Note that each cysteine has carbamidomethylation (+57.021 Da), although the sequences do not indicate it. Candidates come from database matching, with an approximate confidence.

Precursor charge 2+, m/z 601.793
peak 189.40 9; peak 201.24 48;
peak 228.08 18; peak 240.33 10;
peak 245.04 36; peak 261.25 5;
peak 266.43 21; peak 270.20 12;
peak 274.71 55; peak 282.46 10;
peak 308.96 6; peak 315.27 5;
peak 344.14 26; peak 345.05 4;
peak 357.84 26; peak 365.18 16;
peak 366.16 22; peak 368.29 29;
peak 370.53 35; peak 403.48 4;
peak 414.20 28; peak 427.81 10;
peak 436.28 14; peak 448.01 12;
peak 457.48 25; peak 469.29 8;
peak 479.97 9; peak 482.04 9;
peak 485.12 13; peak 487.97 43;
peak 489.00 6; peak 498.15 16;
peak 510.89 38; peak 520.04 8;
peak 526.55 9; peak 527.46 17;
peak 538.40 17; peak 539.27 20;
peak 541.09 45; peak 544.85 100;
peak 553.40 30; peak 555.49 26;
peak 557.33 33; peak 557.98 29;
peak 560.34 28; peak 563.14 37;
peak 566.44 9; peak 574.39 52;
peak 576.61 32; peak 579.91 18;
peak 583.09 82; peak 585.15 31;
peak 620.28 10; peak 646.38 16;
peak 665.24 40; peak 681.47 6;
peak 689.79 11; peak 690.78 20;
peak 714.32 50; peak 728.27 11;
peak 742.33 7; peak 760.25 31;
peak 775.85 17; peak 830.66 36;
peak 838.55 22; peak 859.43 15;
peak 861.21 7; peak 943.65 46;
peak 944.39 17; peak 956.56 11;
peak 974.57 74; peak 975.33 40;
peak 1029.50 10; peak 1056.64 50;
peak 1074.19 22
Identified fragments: 201.24 = a_2, 344.14 = b_3, 487.97 = y_8^2, 538.40 = y_4, 665.24 = b_6, 742.33 = y_6-H2O, 760.25 = y_6, 859.43 = y_7, 943.65 = b_8, 956.56 = y_8-H2O, 974.57 = y_8, 1056.64 = b_9
Candidate: DIDVAEFMLK + a sodium ion in place of a proton (+21.982 Da) (site open)
Confidence in the match: fairly confident, 90%
From protein: Ribosome maturation protein SDO1/SBDS N-terminal domain-containing protein (M408DRAFT_129156, A0A0C2WSZ5)
Species: Serendipita vermifera
Precursor neutral mass: 1201.571 Da

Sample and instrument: Material from Serendipita vermifera MAFF 305830 was analysed. The proteins underwent trypsin digestion. Fragments were measured at unit resolution, so match them within 0.5 m/z.